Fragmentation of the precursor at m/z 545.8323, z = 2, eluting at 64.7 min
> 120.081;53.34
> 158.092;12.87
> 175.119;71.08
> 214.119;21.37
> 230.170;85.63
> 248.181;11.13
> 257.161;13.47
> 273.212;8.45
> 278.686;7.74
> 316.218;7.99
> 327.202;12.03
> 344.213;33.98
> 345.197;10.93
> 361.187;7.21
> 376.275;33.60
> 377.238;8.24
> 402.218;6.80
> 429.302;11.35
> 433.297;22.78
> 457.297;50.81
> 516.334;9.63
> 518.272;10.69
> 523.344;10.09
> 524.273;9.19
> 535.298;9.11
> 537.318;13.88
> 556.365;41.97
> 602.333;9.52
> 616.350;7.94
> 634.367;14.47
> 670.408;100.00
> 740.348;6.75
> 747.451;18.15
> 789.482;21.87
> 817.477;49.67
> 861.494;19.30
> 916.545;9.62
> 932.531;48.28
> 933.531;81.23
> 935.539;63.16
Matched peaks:
imm(F) 120.081
y_1-17 158.092
y_1 175.119
internal VN 214.119
whole tag 230.170
y_2-17 257.161
a_1 316.218
internal LVN 327.202
b_1 344.213
internal VNF 361.187
a_2 429.302
b_2 457.297
y_4-17 518.272
y_4 535.298
prec-17^2 537.318
b_3 556.365
y_5 634.367
b_4 670.408
y_6 747.451
a_5 789.482
b_5 817.477
b_6 916.545
Ranking:
  (tmt)-NLVNFVR	very high
Modifications: a TMT 6/10/11-plex tag on the N-terminus
Molecular formula: C47[13C]4H84N13[15N]O12
Mass error: +0.3 ppm
Cleavages seen: 6 of 6
Neutral mass: 1089.650 Da
Stretches of unproven order: none

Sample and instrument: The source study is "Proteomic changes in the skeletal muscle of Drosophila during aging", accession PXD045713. Taxonomy: Drosophila melanogaster. Sample conditions: run type: fraction series; strain: w1118; material: thorax (skeletal muscle), male; mixed conditions: age 1 week and 8 weeks; fraction: 7. The peptides come from proteins digested with trypsin. Measured on Orbitrap Fusion (HCD).